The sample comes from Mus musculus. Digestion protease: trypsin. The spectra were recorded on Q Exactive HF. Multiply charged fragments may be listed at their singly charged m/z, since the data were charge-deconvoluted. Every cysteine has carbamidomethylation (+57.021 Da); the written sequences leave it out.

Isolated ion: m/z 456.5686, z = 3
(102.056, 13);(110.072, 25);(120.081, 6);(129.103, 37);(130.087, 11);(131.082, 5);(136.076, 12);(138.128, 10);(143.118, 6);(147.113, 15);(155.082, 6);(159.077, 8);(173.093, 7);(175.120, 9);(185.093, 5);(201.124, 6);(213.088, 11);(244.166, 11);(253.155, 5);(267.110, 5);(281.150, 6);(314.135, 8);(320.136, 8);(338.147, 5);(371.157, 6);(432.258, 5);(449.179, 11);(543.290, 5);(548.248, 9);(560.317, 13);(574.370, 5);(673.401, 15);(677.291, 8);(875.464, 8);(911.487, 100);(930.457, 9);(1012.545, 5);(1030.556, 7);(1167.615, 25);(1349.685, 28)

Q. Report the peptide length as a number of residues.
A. Residue count: 11.

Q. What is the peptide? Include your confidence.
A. EAHEVELQREK [0.99]

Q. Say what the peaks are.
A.
a1 102.056
imm. H 110.072
y1-H2O 129.103
y1-NH3 130.087
y1 147.113
a2 173.093
b3-H2O 320.136
b3 338.147
y3 432.258
b4-H2O 449.179
y4-NH3 543.290
b5-H2O 548.248
y4 560.317
y5 673.401
b6-H2O 677.291
y8-H2O 1012.545
y8 1030.556
y9 1167.615

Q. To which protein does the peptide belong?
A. Ribosome biogenesis protein NOP53 (Nop53, Q8BK35), residues 260 to 270.

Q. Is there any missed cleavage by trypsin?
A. It contains 1, located after R9.